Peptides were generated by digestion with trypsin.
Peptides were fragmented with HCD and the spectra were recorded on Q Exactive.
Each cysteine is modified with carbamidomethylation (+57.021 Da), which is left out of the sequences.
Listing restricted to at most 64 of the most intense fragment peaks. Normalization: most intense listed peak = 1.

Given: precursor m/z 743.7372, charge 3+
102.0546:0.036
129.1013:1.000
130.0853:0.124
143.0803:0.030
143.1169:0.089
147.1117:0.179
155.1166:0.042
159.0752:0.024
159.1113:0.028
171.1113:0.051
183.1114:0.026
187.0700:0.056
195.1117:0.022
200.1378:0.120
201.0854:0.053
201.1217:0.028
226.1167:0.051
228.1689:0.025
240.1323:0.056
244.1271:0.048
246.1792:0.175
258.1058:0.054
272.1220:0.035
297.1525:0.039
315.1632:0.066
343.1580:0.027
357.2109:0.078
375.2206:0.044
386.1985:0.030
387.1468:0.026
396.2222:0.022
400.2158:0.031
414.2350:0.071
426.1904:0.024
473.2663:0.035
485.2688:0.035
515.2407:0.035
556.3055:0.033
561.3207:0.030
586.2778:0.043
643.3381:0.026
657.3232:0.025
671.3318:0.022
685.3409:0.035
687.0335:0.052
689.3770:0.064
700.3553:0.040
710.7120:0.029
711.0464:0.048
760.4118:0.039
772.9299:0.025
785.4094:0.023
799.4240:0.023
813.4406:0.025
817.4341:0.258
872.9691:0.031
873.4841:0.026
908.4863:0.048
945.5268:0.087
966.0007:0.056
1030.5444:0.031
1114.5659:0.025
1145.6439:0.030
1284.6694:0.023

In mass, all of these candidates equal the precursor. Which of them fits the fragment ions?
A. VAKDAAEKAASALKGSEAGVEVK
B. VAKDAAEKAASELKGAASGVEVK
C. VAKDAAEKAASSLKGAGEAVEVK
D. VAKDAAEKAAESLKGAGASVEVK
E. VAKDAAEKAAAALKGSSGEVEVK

Answer: D
Compare the matched b and y ions: 13 for A, 19 for B, 13 for C, 22 for D and 13 for E.

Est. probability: 99%
Annotated peaks:
- 147.1117: y_1
- 246.1792: y_2
- 375.2206: y_3
- 561.3207: y_5
- 689.3770: y_7
- 760.4118: y_8
- 817.4341: y_9
- 945.5268: y_10
- 473.2663: y_10^2
- 1145.6439: y_12
- 772.9299: y_16^2
- 872.9691: y_18^2
- 908.4863: y_19^2
- 966.0007: y_20^2
- 687.0335: y_21^3
- 710.7120: y_22^3
- 171.1113: b_2
- 414.2350: b_4
- 485.2688: b_5
- 556.3055: b_6
- 685.3409: b_7
- 813.4406: b_8
- 1284.6694: b_13
- 799.4240: b_17^2
- 129.1013: y_1-H2O
- 130.0853: y_1-NH3
- 228.1689: y_2-H2O
- 357.2109: y_3-H2O
- 400.2158: y_9-H2O^2
- 396.2222: b_4-H2O
- 143.1169: a_2
- 143.0803: internal AA
- 159.0752: internal AS
- 183.1114: internal SL-H2O
- 187.0700: internal DA
- 200.1378: internal AK
- 201.0854: internal AE
- 201.1217: internal SL
- 244.1271: internal KD
- 258.1058: internal DAA
- 272.1220: internal AAE
- 315.1632: internal AKD
- 386.1985: internal AKDA
- 387.1468: internal DAAE
- 102.0546: Imm-E
- 711.0464: y_22^3 13C